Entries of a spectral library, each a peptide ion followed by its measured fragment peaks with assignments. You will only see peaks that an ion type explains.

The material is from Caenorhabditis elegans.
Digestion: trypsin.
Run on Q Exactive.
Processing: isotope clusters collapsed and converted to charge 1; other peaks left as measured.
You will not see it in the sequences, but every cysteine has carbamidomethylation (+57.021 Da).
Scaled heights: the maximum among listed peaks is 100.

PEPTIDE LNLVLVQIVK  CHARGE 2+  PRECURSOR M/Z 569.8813
228.134: 100% b2, 341.217: 52% b3, 699.473: 49% y6, 798.547: 40% y7
911.628: 33% y8, 200.139: 19% a2, 213.159: 15% int LV, 454.304: 13% int LVQI
586.393: 11% y5, 487.323: 11% y4, 211.109: 9% b2-NH3, 147.113: 9% y1
440.286: 8% b4, 185.165: 5% int LV-CO
Estimated confidence: confident